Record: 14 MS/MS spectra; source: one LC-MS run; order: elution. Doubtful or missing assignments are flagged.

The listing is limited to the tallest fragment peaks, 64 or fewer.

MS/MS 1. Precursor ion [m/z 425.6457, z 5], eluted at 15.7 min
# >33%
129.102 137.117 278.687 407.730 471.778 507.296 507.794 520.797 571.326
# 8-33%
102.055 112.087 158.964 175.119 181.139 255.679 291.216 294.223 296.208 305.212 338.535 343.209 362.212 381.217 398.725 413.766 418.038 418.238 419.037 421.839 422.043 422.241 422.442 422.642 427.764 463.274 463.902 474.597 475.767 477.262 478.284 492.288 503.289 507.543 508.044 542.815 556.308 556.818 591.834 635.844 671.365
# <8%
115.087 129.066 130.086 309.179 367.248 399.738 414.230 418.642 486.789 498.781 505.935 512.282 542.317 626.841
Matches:
#1 PKRKVSSAEGAAKEEPKRR: 99%
Calculated mass: 2123.1923 Da | Mass error: -0.1 ppm | Intensity explained: 63% | Precursor neutral mass: 2123.192 Da
Fragment matches:
- immonium E, 102.06
- immonium R-NH3, 112.09
- int(GA), 129.07
- y1, 175.12
- b4²⁺, 255.68
- y4²⁺, 278.69
- b5-H2O²⁺, 296.21
- b5²⁺, 305.21
- y8³⁺, 338.54
- y5²⁺, 343.21
- y9³⁺, 362.21
- y10³⁺, 381.22
- y6-H2O²⁺, 398.73
- y6²⁺, 407.73
- prec-H2O⁵⁺, 422.04
- prec-NH3⁵⁺, 422.24
- prec-NH3⁵⁺ iso1, 422.44
- prec-NH3⁵⁺ iso2, 422.64
- b8²⁺, 427.76
- y7²⁺, 471.78
- b9²⁺, 492.29
- y8-NH3²⁺, 498.78
- y14³⁺, 505.94
- y8²⁺, 507.30
- y8²⁺ iso1, 507.79
- b10-NH3²⁺, 512.28
- b10²⁺, 520.80
- y9²⁺, 542.82
- y10²⁺, 571.33
- b12²⁺, 591.83
- y11-H2O²⁺, 626.84
- y11²⁺, 635.84
- y12²⁺, 671.37

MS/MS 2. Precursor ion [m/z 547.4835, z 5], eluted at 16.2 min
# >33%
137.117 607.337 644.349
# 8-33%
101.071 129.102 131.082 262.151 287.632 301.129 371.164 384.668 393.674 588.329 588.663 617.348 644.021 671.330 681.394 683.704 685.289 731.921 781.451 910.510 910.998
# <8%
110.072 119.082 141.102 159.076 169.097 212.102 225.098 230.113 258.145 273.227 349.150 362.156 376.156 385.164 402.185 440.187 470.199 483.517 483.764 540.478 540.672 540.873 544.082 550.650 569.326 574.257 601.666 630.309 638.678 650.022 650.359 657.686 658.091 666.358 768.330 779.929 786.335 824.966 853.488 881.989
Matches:
#1 ASSHSSQTQGGGSVTKKRKLESTESR: 99%
Calculated mass: 2732.3801 Da | Mass error: +0.4 ppm | Intensity explained: 52% | Precursor neutral mass: 2732.381 Da
Fragment matches:
- immonium Q, 101.07
- immonium H, 110.07
- a2, 131.08
- b2, 159.08
- int(QT-H2O), 212.10
- int(SH), 225.10
- int(QT), 230.11
- y2, 262.15
- b8-H2O²⁺, 384.67
- b8²⁺, 393.67
- int(HSSQ), 440.19
- b5, 470.20
- prec-NH3⁵⁺, 544.08
- y15³⁺, 569.33
- y16³⁺, 588.33
- y16³⁺ iso1, 588.66
- y17³⁺, 607.34
- y10²⁺, 617.35
- y18³⁺, 650.02
- y18³⁺ iso1, 650.36
- y11²⁺, 681.39
- y19³⁺, 683.70
- b7, 685.29
- y12²⁺, 731.92
- b8-H2O, 768.33
- y13²⁺, 781.45
- b8, 786.34
- y14²⁺, 824.97
- y15²⁺, 853.49
- y16²⁺, 881.99
- y17²⁺, 910.51

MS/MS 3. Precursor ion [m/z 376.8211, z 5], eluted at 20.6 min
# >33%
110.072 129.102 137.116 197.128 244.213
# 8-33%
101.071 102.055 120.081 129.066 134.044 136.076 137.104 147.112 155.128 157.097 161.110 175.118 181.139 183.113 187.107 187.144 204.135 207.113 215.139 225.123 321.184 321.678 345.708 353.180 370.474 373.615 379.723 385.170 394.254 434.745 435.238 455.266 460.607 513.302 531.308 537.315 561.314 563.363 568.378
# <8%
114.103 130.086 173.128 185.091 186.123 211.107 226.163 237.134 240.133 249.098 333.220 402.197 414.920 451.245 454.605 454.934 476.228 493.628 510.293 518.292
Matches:
#1 KASDVHEVRKVLGEKGK: 90%
Calculated mass: 1879.0639 Da | Mass error: +2.7 ppm | Intensity explained: 29% | Precursor neutral mass: 1879.069 Da
Fragment matches:
- immonium E, 102.06
- immonium H, 110.07
- y1-H2O, 129.10
- y1-NH3, 130.09
- y1, 147.11
- b2-NH3, 183.11
- y2-H2O, 186.12
- y2-NH3, 187.11
- y2, 204.14
- b4-NH3, 385.17
- b4, 402.20
- y11³⁺, 414.92
- b12³⁺, 454.93
- b12³⁺ iso1, 455.27
- y12³⁺, 460.61
- y13³⁺, 493.63
- y5, 518.29

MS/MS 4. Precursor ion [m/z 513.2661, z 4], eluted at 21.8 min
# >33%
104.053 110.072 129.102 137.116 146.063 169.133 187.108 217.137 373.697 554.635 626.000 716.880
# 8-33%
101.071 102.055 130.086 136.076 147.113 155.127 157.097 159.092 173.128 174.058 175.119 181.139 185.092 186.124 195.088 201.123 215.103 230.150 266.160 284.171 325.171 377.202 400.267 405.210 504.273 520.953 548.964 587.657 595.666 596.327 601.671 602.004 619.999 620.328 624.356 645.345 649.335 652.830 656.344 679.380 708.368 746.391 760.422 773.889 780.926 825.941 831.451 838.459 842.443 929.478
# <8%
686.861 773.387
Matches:
#1 [+43.0058]-MDVTKKNKRDGTEVTER: 99%
Calculated mass: 2049.0273 Da | Mass error: +3.9 ppm | Intensity explained: 35% | Precursor neutral mass: 2049.035 Da
Fragment matches:
- immonium E, 102.06
- immonium M, 104.05
- y1, 175.12
- b6²⁺, 373.70
- y3, 405.21
- y4, 504.27
- y13³⁺, 520.95
- y14³⁺, 554.64
- y15³⁺, 587.66
- y16³⁺, 626.00
- y11²⁺, 652.83
- y12-NH3²⁺, 708.37
- y12²⁺, 716.88
- b6, 746.39
- b13²⁺, 773.89
- y13²⁺, 780.93
- y14²⁺, 831.45

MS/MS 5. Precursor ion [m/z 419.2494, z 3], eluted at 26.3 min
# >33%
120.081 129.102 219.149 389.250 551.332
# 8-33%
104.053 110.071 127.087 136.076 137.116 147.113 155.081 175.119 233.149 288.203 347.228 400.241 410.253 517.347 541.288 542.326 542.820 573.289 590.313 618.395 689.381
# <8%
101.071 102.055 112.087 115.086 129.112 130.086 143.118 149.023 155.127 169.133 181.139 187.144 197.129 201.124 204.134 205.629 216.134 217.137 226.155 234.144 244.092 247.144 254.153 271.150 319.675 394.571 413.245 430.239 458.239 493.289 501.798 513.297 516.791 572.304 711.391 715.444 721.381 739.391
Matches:
#1 GPVRMPTKTLR: 99%
Calculated mass: 1254.7231 Da | Mass error: +2.6 ppm | Intensity explained: 40% | Precursor neutral mass: 1254.726 Da
Fragment matches:
- immonium M, 104.05
- immonium R-NH3, 112.09
- a2, 127.09
- immonium R, 129.11
- b2, 155.08
- y1, 175.12
- b4²⁺, 205.63
- a3, 226.16
- b3, 254.15
- b5²⁺, 271.15
- y2, 288.20
- b6²⁺, 319.68
- y3, 389.25
- y10³⁺, 400.24
- b4, 410.25
- prec-H2O³⁺, 413.25
- int(MPTK), 458.24
- y8-NH3²⁺, 493.29
- y8²⁺, 501.80
- a5, 513.30
- y4, 517.35
- b5, 541.29
- y9-H2O²⁺, 542.33
- y9-NH3²⁺, 542.82
- y9²⁺, 551.33
- y5, 618.40
- a7, 711.39
- y6, 715.44
- b7-H2O, 721.38
- b7, 739.39

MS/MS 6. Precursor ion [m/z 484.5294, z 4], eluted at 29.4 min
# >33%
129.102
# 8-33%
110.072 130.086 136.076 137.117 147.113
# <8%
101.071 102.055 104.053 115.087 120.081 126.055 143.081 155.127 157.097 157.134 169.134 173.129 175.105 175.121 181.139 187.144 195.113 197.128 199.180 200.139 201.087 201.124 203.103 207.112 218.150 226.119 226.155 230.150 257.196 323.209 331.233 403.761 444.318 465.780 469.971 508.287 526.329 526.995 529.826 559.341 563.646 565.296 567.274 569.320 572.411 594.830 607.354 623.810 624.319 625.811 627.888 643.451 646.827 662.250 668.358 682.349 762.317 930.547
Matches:
#1 TKKNKEEAAEYAKLLAK: 99%
Calculated mass: 1934.0837 Da | Mass error: +2.5 ppm | Intensity explained: 53% | Precursor neutral mass: 1934.088 Da
Fragment matches:
- immonium E, 102.06
- y1-H2O, 129.10
- y1-NH3, 130.09
- immonium Y, 136.08
- y1, 147.11
- y2-H2O, 200.14
- y2-NH3, 201.12
- y2, 218.15
- b2, 230.15
- y3, 331.23
- y7²⁺, 403.76
- y4, 444.32
- b10²⁺, 565.30
- y15³⁺, 569.32
- y5, 572.41
- y11-H2O²⁺, 594.83
- y6, 643.45
- b11²⁺, 646.83
- y12²⁺, 668.36
- b12²⁺, 682.35

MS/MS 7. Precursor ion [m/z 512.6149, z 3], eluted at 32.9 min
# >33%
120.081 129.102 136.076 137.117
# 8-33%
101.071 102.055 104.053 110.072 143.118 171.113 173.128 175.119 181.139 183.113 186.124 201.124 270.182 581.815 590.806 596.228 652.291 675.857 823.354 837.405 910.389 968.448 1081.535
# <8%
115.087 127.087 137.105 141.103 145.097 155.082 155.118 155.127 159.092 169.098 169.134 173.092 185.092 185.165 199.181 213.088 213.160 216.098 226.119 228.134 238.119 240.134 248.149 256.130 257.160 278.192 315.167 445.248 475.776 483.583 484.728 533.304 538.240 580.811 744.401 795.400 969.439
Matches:
#1 GKAVVLMGKNTMMR: 99%
Calculated mass: 1534.8146 Da | Mass error: +5.4 ppm | Intensity explained: 25% | Precursor neutral mass: 1534.823 Da
Fragment matches:
- immonium M, 104.05
- b3-H2O²⁺, 120.08
- b2-NH3, 169.10
- y1, 175.12
- b2, 186.12
- b3-NH3, 240.13
- b3, 257.16
- int(AVV), 270.18
- y8²⁺, 484.73
- y10²⁺, 590.81
- y5, 652.29
- y12²⁺, 675.86
- y7, 837.41
- y8, 968.45
- y9, 1081.54

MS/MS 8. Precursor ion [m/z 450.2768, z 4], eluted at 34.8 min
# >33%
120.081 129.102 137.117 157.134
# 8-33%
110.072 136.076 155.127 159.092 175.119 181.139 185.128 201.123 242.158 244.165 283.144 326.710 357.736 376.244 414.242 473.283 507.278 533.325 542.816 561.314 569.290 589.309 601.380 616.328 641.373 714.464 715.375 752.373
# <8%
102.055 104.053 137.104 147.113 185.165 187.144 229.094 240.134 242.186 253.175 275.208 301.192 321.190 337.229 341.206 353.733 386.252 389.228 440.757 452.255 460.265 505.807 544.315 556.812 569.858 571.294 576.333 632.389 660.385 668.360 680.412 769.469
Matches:
#1 RASVFVKLQKPNAAIR: 98%
Calculated mass: 1797.0737 Da | Mass error: +2.4 ppm | Intensity explained: 26% | Precursor neutral mass: 1797.078 Da
Fragment matches:
- immonium F, 120.08
- y1, 175.12
- b8³⁺, 301.19
- y6²⁺, 321.19
- a4, 386.25
- b4, 414.24
- y8-NH3²⁺, 440.76
- y9²⁺, 505.81
- y5, 544.32
- b5, 561.31
- y10²⁺, 569.86
- a6, 632.39
- y6, 641.37
- b6, 660.39
- y7, 769.47

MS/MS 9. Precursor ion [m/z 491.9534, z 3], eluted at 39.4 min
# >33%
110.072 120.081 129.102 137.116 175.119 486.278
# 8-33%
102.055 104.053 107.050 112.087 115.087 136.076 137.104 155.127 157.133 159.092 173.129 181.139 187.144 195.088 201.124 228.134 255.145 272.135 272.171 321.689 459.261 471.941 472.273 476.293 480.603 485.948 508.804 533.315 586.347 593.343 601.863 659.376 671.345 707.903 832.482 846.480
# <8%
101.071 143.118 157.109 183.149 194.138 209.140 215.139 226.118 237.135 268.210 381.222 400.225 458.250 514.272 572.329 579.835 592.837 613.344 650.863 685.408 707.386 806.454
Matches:
#1 RDLTRFVKWPR: 99%
Calculated mass: 1472.8365 Da | Mass error: +1.3 ppm | Intensity explained: 37% | Precursor neutral mass: 1472.838 Da
Fragment matches:
- immonium R-NH3, 112.09
- immonium F, 120.08
- y1-H2O, 157.11
- immonium W, 159.09
- y1, 175.12
- y2-NH3, 255.15
- b2, 272.14
- y2, 272.17
- b5²⁺, 321.69
- y3, 458.25
- prec-H2O³⁺, 485.95
- prec-NH3³⁺, 486.28
- b8²⁺, 508.80
- y4, 586.35
- b9-H2O²⁺, 592.84
- y9-NH3²⁺, 593.34
- y9²⁺, 601.86
- y10-NH3²⁺, 650.86
- y10²⁺, 659.38
- y5, 685.41
- y6, 832.48

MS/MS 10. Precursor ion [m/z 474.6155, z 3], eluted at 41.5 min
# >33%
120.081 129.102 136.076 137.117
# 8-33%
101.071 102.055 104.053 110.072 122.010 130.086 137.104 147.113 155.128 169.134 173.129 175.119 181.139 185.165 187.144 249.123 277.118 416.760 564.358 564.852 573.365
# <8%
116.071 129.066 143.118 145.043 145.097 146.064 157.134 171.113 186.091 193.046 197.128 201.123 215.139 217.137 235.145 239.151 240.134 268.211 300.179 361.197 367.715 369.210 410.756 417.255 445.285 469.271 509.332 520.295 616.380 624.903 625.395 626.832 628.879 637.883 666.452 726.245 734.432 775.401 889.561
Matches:
#1 FEQKGFRLVGLK: 90%
Calculated mass: 1420.8191 Da | Mass error: +3.9 ppm | Intensity explained: 43% | Precursor neutral mass: 1420.825 Da
Fragment matches:
- immonium Q, 101.07
- immonium E, 102.06
- immonium F, 120.08
- y1-H2O, 129.10
- y1-NH3, 130.09
- y1, 147.11
- a2, 249.12
- b2, 277.12
- int(GFR), 361.20
- y8²⁺, 445.29
- y9²⁺, 509.33
- y10-NH3²⁺, 564.85
- y10²⁺, 573.37
- y11-H2O²⁺, 628.88
- y11²⁺, 637.88
- y8, 889.56

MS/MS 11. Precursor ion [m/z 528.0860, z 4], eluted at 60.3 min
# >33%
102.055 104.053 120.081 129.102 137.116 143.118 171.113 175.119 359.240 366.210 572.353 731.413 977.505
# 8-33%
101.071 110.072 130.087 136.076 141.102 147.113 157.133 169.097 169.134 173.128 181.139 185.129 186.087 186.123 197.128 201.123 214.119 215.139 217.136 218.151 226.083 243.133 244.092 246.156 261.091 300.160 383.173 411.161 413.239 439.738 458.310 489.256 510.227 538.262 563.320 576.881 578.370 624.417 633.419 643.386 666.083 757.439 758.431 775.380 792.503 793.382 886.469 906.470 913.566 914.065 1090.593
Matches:
#1 IGIEIIKRTLKIPAMTIAK: 99%
Calculated mass: 2108.3119 Da | Mass error: +1.4 ppm | Intensity explained: 39% | Precursor neutral mass: 2108.315 Da
Fragment matches:
- immonium E, 102.06
- immonium M, 104.05
- y1-H2O, 129.10
- y1-NH3, 130.09
- a2, 143.12
- y1, 147.11
- b2, 171.11
- y2-NH3, 201.12
- y2, 218.15
- y7²⁺, 366.21
- b4, 413.24
- y5, 563.32
- b11-H2O²⁺, 624.42
- b11²⁺, 633.42
- y18³⁺, 666.08
- y7, 731.41
- y14²⁺, 792.50
- y16²⁺, 913.57
- y16²⁺ iso1, 914.07

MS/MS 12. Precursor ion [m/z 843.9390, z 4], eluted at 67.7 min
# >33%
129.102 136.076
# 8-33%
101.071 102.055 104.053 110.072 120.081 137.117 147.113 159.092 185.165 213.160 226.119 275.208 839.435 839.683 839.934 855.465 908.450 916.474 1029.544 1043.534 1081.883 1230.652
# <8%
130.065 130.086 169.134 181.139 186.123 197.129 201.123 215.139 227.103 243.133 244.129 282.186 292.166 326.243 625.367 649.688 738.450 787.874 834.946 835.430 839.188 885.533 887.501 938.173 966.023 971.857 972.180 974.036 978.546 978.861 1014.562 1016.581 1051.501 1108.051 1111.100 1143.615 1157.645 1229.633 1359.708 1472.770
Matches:
#1 KDSETGENIRQAASSLQQASLKLFEMAYKK picked at isotope +1: 90%
Calculated mass: 3370.7191 Da | Intensity explained: 52% | Precursor neutral mass: 3371.727 Da (M+1 peak)
Fragment matches:
- immonium Q, 101.07
- immonium E, 102.06
- immonium M, 104.05
- immonium F, 120.08
- y1-H2O, 129.10
- y1-NH3, 130.09
- immonium Y, 136.08
- y1, 147.11
- b2-H2O, 226.12
- b2-NH3, 227.10
- b2, 244.13
- y2, 275.21
- b15²⁺, 787.87
- prec-H2O⁴⁺, 839.19
- prec-NH3⁴⁺, 839.44
- prec-NH3⁴⁺ iso1, 839.68
- prec-NH3⁴⁺ iso2, 839.93
- b17²⁺, 908.45
- y8, 1029.54
- y28³⁺, 1043.53
- b20²⁺, 1051.50
- y29³⁺, 1081.88
- b21²⁺, 1108.05
- y9, 1157.65

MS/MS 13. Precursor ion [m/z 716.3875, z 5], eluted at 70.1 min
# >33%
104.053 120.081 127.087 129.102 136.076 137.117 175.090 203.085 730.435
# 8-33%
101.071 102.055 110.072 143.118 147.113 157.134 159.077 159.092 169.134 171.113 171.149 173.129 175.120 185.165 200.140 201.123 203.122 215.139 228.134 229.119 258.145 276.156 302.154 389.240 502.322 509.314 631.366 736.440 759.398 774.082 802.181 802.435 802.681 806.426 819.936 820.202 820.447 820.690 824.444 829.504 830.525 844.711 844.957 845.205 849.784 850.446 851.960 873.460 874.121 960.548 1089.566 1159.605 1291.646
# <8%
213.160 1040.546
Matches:
#1 AMVASGSELGKKLKATMDAGKLVSDEMVVELIEK: 90%
Calculated mass: 3576.8817 Da | Mass error: +5.4 ppm | Intensity explained: 45% | Precursor neutral mass: 3576.901 Da
Fragment matches:
- immonium E, 102.06
- immonium M, 104.05
- y1-H2O, 129.10
- y1, 147.11
- a2, 175.09
- b2, 203.09
- y2-H2O, 258.15
- y2, 276.16
- b3, 302.15
- y3, 389.24
- y4, 502.32
- y5, 631.37
- y6, 730.44
- y7, 829.50
- y15²⁺, 844.96
- b26³⁺, 873.46
- y8, 960.55
- b12, 1159.61
- y11, 1291.65

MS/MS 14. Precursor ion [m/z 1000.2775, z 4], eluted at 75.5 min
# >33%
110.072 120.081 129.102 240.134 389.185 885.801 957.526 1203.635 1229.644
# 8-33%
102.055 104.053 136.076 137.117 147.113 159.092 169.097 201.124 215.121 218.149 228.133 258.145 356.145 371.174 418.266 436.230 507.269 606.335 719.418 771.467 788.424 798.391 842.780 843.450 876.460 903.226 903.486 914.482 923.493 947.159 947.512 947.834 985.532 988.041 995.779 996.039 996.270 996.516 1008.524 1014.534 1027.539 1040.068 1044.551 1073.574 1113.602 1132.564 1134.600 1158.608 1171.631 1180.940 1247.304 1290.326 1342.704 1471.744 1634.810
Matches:
#1 KEMPPTNPIRLGLALN[+0.9840]FSVFHYEIANSPEEAISLAK: 50%
#2 KEMPPTNPIRLGLALNFSVFHYEIANSPEEAISLAK picked at isotope +1: 35%
Precursor neutral mass: 3997.081 Da
Fragment matches (first sequence):
- immonium E, 102.06
- immonium M, 104.05
- immonium H, 110.07
- immonium F, 120.08
- y1-H2O, 129.10
- immonium Y, 136.08
- y1, 147.11
- y2-NH3, 201.12
- y2, 218.15
- b2-H2O, 240.13
- b2, 258.15
- int(PEE), 356.15
- b3-H2O, 371.17
- b3, 389.19
- y4, 418.27
- b7, 798.39
- y8-NH3, 843.45
- y33⁴⁺, 903.23
- b17²⁺, 947.51
- y9, 957.53
- prec-H2O⁴⁺, 995.78
- b9, 1008.52
- b27³⁺, 1014.53
- y10-NH3, 1027.54
- y10, 1044.55
- y11, 1158.61
- y32³⁺, 1171.63
- y12, 1229.64
- y13, 1342.70
- y14, 1471.74
- y15, 1634.81

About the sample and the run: Organism: Homo sapiens. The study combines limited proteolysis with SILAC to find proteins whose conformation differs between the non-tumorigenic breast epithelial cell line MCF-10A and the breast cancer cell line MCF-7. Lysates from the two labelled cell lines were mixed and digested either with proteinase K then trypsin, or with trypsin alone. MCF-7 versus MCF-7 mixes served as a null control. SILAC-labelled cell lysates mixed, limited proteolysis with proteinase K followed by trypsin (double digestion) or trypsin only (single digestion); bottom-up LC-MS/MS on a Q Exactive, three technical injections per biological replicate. Sample conditions: material: cell lysate; method: SILAC, Q Exactive; silac pair: MCF-10A vs MCF-7. The proteins were cleaved with trypsin. Spectra were acquired by HCD fragmentation.